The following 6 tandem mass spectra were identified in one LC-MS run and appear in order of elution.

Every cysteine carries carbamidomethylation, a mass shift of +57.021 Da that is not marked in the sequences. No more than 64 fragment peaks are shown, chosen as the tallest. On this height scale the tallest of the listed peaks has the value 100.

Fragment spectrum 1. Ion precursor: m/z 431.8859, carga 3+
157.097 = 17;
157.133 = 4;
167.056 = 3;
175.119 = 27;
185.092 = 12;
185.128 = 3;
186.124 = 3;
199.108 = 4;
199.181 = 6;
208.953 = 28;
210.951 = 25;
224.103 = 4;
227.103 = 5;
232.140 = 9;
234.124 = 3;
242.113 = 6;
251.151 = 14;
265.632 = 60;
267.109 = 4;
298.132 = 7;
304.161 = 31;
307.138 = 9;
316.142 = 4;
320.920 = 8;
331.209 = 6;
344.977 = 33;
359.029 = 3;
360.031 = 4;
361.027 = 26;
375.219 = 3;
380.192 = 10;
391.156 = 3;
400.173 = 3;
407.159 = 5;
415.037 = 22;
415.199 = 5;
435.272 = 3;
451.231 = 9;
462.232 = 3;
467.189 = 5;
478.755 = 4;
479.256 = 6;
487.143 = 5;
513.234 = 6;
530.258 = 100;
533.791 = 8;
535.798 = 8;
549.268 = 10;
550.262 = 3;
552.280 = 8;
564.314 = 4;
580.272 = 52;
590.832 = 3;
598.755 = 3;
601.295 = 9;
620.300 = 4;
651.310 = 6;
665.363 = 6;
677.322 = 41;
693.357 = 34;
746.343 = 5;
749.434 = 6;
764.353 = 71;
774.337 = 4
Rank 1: LHEAELAPEER
P(correct): 99%
Marked peaks: 157.133 = LA-28 internal; 175.119 = y(1); 185.128 = LA internal; 199.108 = PE-28 internal; 227.103 = PE internal; 251.151 = b(2); 265.632 = y(4)^2; 267.109 = HE internal; 304.161 = y(2); 380.192 = b(3); 451.231 = b(4); 467.189 = HEAE internal; 513.234 = y(4)-17; 530.258 = y(4); 552.280 = a(5); 580.272 = b(5); 601.295 = y(5); 665.363 = a(6); 693.357 = b(6)

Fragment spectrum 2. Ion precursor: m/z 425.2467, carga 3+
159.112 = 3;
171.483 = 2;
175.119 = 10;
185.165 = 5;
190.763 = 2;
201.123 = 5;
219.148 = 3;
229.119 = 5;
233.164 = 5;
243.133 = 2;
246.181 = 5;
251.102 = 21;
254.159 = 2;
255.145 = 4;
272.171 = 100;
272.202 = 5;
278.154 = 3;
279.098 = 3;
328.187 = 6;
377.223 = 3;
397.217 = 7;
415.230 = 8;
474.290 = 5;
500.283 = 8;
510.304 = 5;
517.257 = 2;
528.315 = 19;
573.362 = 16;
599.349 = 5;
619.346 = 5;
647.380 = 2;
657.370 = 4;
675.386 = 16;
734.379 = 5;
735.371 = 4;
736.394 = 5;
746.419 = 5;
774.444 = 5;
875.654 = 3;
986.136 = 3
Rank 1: KGQTLFVIDPR
P(correct): 99%
Marked peaks: 175.119 = y(1); 201.123 = ID-28 internal; 229.119 = ID internal; 254.159 = y(2)-18; 255.145 = y(2)-17; 272.171 = y(2); 328.187 = VID internal; 397.217 = b(4)-18; 415.230 = b(4); 500.283 = y(4); 510.304 = b(5)-18; 528.315 = b(5); 599.349 = y(5); 657.370 = b(6)-18; 675.386 = b(6); 746.419 = y(6); 774.444 = b(7)

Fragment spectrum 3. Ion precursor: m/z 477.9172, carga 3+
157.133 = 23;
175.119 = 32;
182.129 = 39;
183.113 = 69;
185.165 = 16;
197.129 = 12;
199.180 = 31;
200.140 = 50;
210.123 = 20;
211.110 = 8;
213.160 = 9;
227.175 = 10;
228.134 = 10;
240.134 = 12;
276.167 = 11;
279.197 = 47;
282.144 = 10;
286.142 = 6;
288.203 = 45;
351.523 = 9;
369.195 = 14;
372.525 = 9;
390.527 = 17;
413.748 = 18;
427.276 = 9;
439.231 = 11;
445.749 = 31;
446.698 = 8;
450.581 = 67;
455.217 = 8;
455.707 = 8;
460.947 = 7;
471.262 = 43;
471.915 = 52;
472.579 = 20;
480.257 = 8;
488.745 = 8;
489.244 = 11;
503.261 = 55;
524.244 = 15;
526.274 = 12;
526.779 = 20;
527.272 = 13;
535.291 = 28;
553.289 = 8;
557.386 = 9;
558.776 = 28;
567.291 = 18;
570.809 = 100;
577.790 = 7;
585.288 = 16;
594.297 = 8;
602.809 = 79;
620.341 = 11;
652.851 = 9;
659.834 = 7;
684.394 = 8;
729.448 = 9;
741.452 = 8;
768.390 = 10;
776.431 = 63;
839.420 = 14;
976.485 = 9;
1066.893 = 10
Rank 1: QVAQDM[+15.9949]ADILRR
P(correct): 99%
Marked peaks: 175.119 = y(1); 200.140 = a(2); 210.123 = b(2)-18; 211.110 = b(2)-17; 228.134 = b(2); 279.197 = y(4)^2; 282.144 = b(3)-17; 413.748 = y(7)-64^2; 427.276 = y(3)-17; 445.749 = y(7)^2; 471.262 = y(8)-64^2; 471.915 = p-18^3; 503.261 = y(8)^2; 524.244 = b(5)-18; 535.291 = y(9)-64^2; 557.386 = y(4); 558.776 = y(9)-17^2; 567.291 = y(9)^2; 570.809 = y(10)-64^2; 594.297 = y(10)-17^2; 602.809 = y(10)^2

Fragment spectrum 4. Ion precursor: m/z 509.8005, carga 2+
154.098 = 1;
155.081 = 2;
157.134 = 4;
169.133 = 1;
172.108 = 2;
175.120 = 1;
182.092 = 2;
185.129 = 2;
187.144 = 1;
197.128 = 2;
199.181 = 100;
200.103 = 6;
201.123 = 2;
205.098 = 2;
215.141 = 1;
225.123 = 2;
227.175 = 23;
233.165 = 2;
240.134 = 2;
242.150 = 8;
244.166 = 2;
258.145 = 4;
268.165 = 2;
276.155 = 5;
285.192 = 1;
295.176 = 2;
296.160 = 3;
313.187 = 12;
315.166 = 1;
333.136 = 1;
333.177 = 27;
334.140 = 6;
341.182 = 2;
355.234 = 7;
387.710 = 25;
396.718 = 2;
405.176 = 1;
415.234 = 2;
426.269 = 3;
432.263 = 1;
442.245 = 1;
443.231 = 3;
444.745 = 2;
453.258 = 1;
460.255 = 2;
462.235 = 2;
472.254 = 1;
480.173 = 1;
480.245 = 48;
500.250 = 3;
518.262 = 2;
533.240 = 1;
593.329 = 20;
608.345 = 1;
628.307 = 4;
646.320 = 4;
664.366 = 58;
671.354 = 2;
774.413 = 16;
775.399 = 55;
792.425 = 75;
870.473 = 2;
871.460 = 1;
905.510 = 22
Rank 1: LLQAIFGEK
P(correct): 99%
Marked peaks: 157.134 = AI-28 internal; 172.108 = QA-28 internal; 185.129 = AI internal; 199.181 = a(2); 200.103 = QA internal; 205.098 = FG internal; 227.175 = b(2); 242.150 = LQ internal; 258.145 = y(2)-18; 276.155 = y(2); 313.187 = LQA internal; 315.166 = y(3)-18; 333.177 = y(3); 334.140 = FGE internal; 355.234 = b(3); 387.710 = y(7)-18^2; 396.718 = y(7)^2; 426.269 = b(4); 444.745 = y(8)-17^2; 453.258 = y(8)^2; 460.255 = QAIF internal; 462.235 = y(4)-18; 480.245 = y(4); 593.329 = y(5); 664.366 = y(6); 774.413 = y(7)-18; 775.399 = y(7)-17; 792.425 = y(7); 905.510 = y(8)

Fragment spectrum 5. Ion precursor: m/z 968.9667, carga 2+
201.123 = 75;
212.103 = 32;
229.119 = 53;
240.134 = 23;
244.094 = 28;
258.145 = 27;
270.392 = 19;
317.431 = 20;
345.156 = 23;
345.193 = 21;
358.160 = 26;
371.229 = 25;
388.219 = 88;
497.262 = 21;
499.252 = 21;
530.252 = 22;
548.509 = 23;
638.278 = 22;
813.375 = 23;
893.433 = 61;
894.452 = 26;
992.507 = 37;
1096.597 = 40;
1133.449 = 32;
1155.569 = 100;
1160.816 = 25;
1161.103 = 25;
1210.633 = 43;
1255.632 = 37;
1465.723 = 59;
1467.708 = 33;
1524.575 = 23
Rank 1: DIENPNVYVFTQEPSGK
P(correct): 90%
Marked peaks: 201.123 = a(2); 212.103 = NP internal; 229.119 = b(2); 244.094 = EN internal; 358.160 = b(3); 388.219 = y(4); 499.252 = y(5)-18; 893.433 = y(8); 992.507 = y(9); 1155.569 = y(10); 1465.723 = y(13)

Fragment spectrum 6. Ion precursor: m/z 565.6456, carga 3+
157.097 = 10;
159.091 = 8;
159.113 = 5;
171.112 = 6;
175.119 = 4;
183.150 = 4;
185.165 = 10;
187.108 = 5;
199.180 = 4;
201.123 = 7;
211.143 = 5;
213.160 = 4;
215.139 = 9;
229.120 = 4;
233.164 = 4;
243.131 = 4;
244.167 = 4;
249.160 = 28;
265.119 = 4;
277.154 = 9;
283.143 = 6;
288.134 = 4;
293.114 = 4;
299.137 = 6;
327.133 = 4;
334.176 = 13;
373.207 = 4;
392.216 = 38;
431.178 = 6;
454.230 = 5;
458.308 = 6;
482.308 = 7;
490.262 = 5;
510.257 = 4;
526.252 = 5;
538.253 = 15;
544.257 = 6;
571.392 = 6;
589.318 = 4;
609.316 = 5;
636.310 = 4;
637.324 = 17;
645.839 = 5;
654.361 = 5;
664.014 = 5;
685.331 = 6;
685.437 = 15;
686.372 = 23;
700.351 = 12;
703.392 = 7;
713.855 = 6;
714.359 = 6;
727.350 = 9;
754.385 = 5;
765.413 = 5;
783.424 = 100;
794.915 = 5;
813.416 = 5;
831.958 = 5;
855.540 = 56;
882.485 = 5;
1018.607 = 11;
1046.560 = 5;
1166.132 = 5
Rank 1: GVLDSVELVPPDEVVK
P(correct): 90%
Marked peaks: 157.097 = b(2); 392.216 = y(7)^2; 431.178 = DSVE internal; 454.230 = b(5)-18; 538.253 = PPDEV internal; 589.318 = y(5); 686.372 = y(6); 700.351 = b(7); 765.413 = y(7)-18; 783.424 = y(7); 882.485 = y(8)
Apparently also in the isolation window: LYGINIIGLR, 2+, precursor 566.35. Ions: 175.119 = y(1); 277.154 = b(2); 334.176 = b(3); 458.308 = y(4); 571.392 = y(5); 685.437 = y(6); 855.540 = y(8); 1018.607 = y(9)

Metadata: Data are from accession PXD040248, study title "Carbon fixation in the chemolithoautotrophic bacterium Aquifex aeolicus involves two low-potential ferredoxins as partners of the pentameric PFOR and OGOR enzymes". This sample is of Aquifex aeolicus origin. Conditions of this sample: strain: VF5; material: cells; medium: SME mineral medium with H2/CO2 and thiosulfate; time: late exponential phase; extract: soluble fraction. Digestion protease: trypsin. Peptides were fragmented with HCD and the spectra were recorded on Q Exactive.